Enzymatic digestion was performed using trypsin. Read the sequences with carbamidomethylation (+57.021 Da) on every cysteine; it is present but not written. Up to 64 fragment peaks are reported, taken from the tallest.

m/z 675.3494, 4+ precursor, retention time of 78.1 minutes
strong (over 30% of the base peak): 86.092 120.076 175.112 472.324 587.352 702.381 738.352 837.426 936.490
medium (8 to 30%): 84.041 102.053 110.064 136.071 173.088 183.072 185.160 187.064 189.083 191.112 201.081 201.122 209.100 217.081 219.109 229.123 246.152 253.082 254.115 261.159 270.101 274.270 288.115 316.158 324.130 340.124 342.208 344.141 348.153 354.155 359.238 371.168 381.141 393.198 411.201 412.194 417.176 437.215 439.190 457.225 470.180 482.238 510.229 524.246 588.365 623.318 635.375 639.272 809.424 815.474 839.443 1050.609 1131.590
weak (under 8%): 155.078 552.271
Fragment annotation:
84.04  E-18 immonium
102.05  E immonium
175.11  y1
209.10  internal-HA
217.08  internal-TD
219.11  internal-FA
229.12  y2-17
246.15  y2
261.16  internal-LF
288.12  internal-ATD
324.13  internal-DHA
340.12  internal-SDH
342.21  y3-17
344.14  internal-LDD
348.15  internal-FAE
359.24  y3
411.20  a4
437.22  internal-DHAL
439.19  b4
457.23  internal-LDDI
472.32  y4
482.24  a5
510.23  b5
587.35  y5
588.37  y5+i
623.32  b6
702.38  y6
738.35  b7
809.42  a8
815.47  y7
837.43  b8
936.49  b9
Best match: VSDHALDVVLFAEATDAELDDILAR (confident, 99%)
Modified residues: none; Calculated mass: 2697.3497 Da; Mass error: +6.9 ppm; Backbone bonds with an ion: 13 of 24; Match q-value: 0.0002; Observed mass: 2697.368 Da